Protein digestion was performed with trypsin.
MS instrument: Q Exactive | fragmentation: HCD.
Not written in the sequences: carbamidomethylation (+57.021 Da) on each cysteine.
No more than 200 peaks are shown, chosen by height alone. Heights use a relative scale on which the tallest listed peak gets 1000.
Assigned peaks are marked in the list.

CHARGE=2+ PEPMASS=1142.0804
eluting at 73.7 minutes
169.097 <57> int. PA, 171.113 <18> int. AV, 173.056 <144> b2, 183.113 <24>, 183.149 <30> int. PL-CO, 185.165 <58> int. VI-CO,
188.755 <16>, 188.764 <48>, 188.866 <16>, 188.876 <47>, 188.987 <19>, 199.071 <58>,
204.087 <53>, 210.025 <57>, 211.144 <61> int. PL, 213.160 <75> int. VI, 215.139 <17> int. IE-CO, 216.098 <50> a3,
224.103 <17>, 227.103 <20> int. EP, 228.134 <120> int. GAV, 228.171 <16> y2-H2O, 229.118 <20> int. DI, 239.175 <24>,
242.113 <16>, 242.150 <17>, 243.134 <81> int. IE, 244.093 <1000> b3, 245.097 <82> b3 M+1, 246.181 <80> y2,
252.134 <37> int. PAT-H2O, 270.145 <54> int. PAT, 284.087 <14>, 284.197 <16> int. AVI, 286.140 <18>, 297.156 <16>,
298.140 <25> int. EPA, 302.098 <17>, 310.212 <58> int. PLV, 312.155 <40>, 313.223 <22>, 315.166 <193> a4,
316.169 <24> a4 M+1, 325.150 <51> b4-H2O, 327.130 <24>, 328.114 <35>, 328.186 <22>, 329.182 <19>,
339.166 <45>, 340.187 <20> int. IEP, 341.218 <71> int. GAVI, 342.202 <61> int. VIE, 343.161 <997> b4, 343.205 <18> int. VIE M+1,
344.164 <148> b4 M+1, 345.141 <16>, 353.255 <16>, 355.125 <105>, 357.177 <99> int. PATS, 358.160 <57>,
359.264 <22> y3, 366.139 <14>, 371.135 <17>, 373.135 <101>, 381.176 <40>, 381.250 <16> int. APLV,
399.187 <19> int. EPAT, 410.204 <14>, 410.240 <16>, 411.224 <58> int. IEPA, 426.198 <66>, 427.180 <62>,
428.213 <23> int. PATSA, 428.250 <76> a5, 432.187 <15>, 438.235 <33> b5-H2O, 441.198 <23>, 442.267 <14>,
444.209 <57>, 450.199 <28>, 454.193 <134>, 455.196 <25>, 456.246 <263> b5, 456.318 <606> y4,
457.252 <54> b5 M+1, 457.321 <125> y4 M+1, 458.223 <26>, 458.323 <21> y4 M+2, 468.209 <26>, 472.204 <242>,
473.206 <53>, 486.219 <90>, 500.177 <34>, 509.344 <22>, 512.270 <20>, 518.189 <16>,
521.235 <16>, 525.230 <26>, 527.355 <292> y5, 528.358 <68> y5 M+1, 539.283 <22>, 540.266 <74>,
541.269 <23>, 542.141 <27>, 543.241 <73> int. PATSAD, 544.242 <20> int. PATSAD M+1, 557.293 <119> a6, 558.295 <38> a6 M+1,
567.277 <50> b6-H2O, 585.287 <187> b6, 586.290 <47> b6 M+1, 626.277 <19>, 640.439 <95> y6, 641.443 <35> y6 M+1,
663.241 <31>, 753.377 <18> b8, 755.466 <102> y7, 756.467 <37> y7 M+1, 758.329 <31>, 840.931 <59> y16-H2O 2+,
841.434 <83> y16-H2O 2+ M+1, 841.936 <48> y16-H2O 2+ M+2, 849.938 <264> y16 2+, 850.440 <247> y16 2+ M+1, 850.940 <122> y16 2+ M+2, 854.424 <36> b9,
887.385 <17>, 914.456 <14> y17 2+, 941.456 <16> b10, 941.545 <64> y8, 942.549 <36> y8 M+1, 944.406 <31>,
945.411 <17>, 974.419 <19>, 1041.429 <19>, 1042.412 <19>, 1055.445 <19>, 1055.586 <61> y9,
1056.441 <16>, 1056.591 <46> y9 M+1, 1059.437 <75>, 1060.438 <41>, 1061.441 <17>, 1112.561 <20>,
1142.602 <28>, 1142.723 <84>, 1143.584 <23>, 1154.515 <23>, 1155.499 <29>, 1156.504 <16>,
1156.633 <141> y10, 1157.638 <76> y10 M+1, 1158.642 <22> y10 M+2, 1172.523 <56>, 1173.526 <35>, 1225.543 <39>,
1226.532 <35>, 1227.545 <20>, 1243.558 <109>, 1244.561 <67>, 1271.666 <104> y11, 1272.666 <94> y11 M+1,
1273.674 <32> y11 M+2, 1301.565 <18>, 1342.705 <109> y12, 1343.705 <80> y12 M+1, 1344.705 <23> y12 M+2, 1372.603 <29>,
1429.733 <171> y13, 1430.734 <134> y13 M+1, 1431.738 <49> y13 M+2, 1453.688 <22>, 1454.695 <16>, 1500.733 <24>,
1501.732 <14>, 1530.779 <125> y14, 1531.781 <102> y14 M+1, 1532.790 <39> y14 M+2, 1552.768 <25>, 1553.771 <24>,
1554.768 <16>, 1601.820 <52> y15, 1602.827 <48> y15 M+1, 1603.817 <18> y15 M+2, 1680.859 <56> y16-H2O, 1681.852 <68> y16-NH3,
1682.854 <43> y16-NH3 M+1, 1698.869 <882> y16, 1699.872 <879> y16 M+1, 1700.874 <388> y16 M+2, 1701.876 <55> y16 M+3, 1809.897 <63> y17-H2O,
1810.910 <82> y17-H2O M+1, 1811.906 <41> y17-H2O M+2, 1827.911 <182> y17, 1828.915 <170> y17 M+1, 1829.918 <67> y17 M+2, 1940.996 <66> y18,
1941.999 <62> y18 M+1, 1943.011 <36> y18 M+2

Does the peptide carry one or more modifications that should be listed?
No, none.

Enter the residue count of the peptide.
22 residues long.

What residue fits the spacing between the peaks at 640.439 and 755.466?
The peaks are 115.027 apart, matching aspartate (D) with residue mass 115.027.

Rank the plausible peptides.
1. DGAVIEPATSADTNWDIAPLVK (confidence 0.99)

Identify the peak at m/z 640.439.
What appears at m/z 640.439 is y6, namely the last 6 residues (IAPLVK), charge 1+.